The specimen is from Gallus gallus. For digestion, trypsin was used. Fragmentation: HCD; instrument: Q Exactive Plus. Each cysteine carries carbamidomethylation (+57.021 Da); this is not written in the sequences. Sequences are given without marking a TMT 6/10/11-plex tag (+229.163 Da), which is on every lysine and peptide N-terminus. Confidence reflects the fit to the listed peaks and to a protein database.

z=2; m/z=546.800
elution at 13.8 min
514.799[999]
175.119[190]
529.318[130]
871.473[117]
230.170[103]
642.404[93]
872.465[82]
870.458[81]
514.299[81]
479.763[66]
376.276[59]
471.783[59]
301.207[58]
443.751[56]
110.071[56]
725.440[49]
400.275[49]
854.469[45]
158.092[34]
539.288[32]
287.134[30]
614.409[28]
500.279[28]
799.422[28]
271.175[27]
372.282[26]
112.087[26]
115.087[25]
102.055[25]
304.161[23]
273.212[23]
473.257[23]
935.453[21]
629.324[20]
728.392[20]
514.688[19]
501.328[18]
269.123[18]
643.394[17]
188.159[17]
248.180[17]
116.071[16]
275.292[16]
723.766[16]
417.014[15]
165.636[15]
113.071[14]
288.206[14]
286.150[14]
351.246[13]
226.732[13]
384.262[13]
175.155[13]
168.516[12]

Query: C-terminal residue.
It is arginine (R).

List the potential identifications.
AVELM[+15.9949]ER
Probability: 0.99

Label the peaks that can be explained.
102.055 -> E immonium, 112.087 -> R-NH3 immonium, 158.092 -> y1-NH3, 175.119 -> y1, 230.170 -> intact tag, 273.212 -> a1, 286.150 -> y2-H2O, 287.134 -> y2-NH3, 301.207 -> b1, 304.161 -> y2, 372.282 -> a2, 400.275 -> b2, 500.279 -> y4-CH4SO, 501.328 -> a3, 514.799 -> precursor-CH4SO 2+, 529.318 -> b3, 614.409 -> a4, 629.324 -> y5-CH4SO, 642.404 -> b4, 725.440 -> b5-CH4SO, 728.392 -> y6-CH4SO

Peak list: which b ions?
b1, b2, b3 and b4.

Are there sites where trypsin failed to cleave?
Missed sites: 0.